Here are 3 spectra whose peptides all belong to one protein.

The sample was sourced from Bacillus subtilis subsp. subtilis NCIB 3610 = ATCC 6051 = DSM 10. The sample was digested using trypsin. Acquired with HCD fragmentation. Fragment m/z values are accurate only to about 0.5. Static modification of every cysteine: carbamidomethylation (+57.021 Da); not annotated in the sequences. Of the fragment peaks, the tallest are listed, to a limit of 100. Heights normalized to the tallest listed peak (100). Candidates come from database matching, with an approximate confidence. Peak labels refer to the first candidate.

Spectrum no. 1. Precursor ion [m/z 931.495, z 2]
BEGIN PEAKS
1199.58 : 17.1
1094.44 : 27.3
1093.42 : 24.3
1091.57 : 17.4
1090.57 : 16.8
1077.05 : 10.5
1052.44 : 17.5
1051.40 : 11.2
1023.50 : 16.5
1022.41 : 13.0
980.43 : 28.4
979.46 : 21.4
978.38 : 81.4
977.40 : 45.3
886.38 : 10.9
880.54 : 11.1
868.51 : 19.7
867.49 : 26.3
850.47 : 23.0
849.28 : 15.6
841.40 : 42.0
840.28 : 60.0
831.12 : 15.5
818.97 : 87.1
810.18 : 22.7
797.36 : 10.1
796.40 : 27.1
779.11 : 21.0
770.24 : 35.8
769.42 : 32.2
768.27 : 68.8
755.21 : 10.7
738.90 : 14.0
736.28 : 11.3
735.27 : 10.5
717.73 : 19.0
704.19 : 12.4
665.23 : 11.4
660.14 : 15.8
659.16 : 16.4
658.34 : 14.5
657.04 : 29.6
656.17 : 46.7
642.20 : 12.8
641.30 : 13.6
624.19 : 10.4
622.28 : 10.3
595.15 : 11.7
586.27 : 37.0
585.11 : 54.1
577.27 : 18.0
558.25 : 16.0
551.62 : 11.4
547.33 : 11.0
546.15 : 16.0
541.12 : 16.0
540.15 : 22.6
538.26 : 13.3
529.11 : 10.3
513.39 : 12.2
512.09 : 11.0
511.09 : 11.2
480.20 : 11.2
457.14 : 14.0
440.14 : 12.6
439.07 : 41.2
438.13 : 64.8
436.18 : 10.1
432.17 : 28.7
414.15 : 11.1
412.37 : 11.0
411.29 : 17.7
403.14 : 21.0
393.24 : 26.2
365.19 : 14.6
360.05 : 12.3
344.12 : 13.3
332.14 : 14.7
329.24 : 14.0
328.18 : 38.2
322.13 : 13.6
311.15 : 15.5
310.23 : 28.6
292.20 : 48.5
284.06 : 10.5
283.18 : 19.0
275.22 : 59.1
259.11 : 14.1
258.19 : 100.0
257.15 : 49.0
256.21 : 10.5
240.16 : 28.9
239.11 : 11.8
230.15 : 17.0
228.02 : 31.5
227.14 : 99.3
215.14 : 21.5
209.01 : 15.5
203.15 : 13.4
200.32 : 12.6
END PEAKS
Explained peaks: y2 +QK = 275.22, y3 +Y = 438.13, y4 +F = 585.11, y5 +A = 656.17, y7 +AL = 840.28, y8 +H = 977.40, y9 +I = 1090.57, y13^2 = 768.27, b2 +LI = 227.14, b3 +T = 328.18, b6 +TND = 658.34, b9 +NIH = 1022.41, b10 +A = 1093.42, y2-H2O = 257.15, b2-H2O = 209.01, b3-H2O = 310.23, b4-H2O = 411.29, b6-NH3 = 641.30, b7-NH3 = 755.21, y7 isotope = 841.40
Best match: LITTNDNIHALAFYQK
Conf.: firm

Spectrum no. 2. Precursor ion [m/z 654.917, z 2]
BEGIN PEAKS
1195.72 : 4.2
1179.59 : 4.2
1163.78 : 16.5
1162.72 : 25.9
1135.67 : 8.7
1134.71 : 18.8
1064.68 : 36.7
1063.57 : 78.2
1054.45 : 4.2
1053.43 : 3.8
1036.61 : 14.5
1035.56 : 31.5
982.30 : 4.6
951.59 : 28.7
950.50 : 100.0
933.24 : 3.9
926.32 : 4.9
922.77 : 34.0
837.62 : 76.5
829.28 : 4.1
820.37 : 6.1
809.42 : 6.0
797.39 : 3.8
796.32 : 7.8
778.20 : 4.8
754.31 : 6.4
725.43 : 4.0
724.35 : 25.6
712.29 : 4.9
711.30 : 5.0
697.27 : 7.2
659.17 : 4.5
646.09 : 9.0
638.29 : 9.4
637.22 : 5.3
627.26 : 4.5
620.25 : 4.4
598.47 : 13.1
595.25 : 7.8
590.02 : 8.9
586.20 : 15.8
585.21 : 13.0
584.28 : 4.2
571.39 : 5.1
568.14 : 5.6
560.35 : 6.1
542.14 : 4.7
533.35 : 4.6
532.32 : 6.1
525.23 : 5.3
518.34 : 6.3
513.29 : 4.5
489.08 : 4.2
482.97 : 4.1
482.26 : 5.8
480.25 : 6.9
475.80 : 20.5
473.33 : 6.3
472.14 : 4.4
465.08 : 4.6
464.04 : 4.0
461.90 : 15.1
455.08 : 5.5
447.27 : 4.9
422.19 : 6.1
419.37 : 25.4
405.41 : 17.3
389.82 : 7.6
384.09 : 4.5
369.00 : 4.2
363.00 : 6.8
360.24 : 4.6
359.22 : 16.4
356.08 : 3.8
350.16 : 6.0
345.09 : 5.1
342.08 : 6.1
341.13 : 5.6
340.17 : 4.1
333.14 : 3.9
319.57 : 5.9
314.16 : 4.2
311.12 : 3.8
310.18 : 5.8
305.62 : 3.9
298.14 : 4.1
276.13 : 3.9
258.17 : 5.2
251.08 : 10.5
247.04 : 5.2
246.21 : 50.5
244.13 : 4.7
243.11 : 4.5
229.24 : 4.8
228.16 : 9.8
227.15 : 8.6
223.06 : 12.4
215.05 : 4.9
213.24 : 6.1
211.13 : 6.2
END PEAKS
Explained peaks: y2 +VK = 246.21, y3 +L = 359.22, y10 = 1195.72, y10^2 = 598.47, b2 +IP = 211.13, b4 +IR = 480.25, b5 +D = 595.25, b6 +E = 724.35, b7 +L = 837.62, b7^2 = 419.37, b8 +L = 950.50, b8^2 = 475.80, b9 +L = 1063.57, b10 +V = 1162.72, y2-H2O = 228.16, b7-NH3 = 820.37, a7 = 809.42, a10 = 1134.71, parent-H2O^2 = 646.09, y3 isotope = 360.24, b6 isotope = 725.43, b8 isotope = 951.59, b9 isotope = 1064.68, b10 isotope = 1163.78
Best match: IPIRDELLLVK
Conf.: firm

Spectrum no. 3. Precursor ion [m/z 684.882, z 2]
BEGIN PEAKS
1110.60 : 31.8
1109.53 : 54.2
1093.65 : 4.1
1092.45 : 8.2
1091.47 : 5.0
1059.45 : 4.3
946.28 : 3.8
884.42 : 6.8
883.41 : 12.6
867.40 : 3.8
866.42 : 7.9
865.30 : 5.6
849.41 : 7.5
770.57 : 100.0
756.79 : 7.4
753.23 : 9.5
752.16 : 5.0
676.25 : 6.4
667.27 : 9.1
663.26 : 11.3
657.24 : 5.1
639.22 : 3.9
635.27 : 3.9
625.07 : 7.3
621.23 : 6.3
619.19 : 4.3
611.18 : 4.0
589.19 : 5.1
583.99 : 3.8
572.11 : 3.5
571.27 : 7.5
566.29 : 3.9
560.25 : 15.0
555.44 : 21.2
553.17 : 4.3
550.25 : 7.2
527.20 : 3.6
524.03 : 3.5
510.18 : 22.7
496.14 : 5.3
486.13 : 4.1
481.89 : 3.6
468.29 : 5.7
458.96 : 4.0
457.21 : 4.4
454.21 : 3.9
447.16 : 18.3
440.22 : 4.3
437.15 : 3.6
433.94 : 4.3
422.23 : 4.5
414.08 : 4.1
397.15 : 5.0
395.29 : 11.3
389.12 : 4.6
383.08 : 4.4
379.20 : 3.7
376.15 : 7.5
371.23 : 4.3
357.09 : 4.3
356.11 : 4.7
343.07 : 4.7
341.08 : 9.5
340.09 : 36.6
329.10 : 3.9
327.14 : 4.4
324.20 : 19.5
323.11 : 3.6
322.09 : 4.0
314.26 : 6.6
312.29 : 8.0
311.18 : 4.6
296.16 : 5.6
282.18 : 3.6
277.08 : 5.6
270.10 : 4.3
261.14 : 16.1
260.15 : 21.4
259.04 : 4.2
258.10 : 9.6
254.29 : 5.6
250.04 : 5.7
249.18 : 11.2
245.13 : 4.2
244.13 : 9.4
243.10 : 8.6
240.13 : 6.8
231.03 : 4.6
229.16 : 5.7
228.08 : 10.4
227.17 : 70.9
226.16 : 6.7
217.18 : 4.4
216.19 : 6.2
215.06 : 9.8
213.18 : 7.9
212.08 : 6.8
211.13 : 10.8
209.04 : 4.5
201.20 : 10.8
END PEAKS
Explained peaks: y2 +NK = 261.14, y3 +D = 376.15, y4 +A = 447.16, y5 +L = 560.25, y7 +PL = 770.57, y8 +I = 883.41, y10 +PE = 1109.53, y10^2 = 555.44, b2 +MK = 260.15, b4 +PE = 486.13, y2-NH3 = 244.13, y8-NH3 = 866.42, y10-NH3 = 1092.45, b3-NH3 = 340.09, a3 = 329.10, a5 = 571.27, b2-NH3 or y2-H2O = 243.10, y8-NH3 isotope = 867.40, y8 isotope = 884.42, y10-NH3 isotope = 1093.65, y10 isotope = 1110.60
Best match: MKPEIPLLADNK
Conf.: firm

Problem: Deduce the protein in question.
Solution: Uncharacterized protein YxbD (yxbD, P46328).

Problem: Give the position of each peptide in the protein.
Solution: LITTNDNIHALAFYQK (100-115), MKPEIPLLADNK (134-145), IPIRDELLLVK (146-156).

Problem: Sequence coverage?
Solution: The peptides cover 39 of the 159 residues, i.e. 25%.